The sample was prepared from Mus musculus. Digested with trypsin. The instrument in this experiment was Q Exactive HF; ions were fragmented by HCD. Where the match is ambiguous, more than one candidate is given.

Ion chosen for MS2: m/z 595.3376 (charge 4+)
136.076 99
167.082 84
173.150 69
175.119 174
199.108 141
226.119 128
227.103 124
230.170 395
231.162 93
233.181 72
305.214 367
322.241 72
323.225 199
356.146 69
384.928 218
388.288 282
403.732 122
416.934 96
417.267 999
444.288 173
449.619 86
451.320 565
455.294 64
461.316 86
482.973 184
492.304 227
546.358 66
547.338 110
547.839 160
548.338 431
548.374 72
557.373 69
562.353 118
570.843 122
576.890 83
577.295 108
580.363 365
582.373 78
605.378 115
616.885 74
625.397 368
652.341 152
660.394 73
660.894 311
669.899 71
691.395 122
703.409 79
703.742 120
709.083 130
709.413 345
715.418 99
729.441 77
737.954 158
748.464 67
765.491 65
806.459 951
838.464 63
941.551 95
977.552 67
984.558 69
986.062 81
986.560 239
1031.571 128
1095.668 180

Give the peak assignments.
y1+ +K[TMTpro] (451.320), y2+ +E (580.363), y4+ +PE (806.459), y4++ (403.732), y6+ +PQ (1031.571), b1+ +[TMTpro]-R (461.316), b1++ (231.162), b4+ +ISS (748.464), y2-H2O+ (562.353), y3-H2O+ (691.395), b2-NH3+ (557.373), b5-NH3++ (582.373), b6-H3PO4++ (625.397), b8-H3PO4++ (737.954), precursor-H3PO4++++ (570.843), int PEE (356.146), intact tag (305.214)

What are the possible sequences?
[TMTpro]-RISSK[TMTpro]S[Phospho]PQPEEK[TMTpro]
Confidence: 0.98

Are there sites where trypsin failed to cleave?
2: after R1 and K5.

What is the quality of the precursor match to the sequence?
The error is +1.0 ppm relative to the theoretical m/z of 595.3370.